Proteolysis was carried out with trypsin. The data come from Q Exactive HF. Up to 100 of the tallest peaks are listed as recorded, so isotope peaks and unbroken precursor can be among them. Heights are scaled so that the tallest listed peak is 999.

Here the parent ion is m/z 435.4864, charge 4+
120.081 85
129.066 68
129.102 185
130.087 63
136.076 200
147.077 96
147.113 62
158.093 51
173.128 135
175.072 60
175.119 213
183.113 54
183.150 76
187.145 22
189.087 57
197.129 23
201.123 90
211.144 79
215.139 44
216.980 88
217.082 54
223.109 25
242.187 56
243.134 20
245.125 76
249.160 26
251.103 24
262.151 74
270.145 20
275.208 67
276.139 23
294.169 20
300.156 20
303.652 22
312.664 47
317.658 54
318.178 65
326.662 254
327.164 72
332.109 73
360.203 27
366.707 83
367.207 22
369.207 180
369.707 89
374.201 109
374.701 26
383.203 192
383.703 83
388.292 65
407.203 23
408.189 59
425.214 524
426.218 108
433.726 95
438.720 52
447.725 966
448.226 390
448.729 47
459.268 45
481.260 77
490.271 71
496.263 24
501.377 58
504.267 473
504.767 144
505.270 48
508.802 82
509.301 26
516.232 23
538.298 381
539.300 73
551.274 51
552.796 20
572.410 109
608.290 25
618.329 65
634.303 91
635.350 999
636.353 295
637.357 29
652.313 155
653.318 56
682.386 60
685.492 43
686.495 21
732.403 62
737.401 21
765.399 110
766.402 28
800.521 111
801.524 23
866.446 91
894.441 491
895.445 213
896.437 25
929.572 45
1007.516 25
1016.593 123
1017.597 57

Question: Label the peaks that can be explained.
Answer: 175.119 y1+, 262.151 y2+, 425.214 y3+, 538.298 y4+, 635.350 y5+, 318.178 y5++, 732.403 y6+, 366.707 y6++, 294.169 b2+, 551.274 b4+, 276.139 b4++, 652.313 b5+, 326.662 b5++, 765.399 b6+, 383.203 b6++, 894.441 b7+, 447.725 b7++, 1007.516 b8+, 504.267 b8++, 552.796 b9++, 158.093 y1-NH3+, 245.125 y2-NH3+, 407.203 y3-H2O+, 408.189 y3-NH3+, 618.329 y5-NH3+, 634.303 b5-H2O+, 317.658 b5-H2O++, 374.201 b6-H2O++, 438.720 b7-H2O++, 737.401 a6+, 866.446 a7+, 183.150 internal LP-CO, 187.145 internal TI-CO, 197.129 internal TI-H2O, 211.144 internal LP, 215.139 internal TI, 223.109 internal YS-CO, 243.134 internal IE, 251.103 internal YS, 136.076 Imm-Y, 327.164 b5++ isotope, 367.207 y6++ isotope, 374.701 b6-H2O++ isotope, 383.703 b6++ isotope, 426.218 y3+ isotope, 448.226 b7++ isotope, 448.729 b7++ 2nd isotope, 504.767 b8++ isotope, 505.270 b8++ 2nd isotope, 539.300 y4+ isotope, 636.353 y5+ isotope, 637.357 y5+ 2nd isotope, 653.318 b5+ isotope, 766.402 b6+ isotope, 895.445 b7+ isotope

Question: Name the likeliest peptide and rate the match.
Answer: HRQETIELPPLYSR
Reliability: high

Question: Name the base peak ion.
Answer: It is y5+ at m/z 635.350: the last 5 residues (PLYSR), charge 1+.

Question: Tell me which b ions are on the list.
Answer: b2, b4, b5, b6, b7, b8 and b9.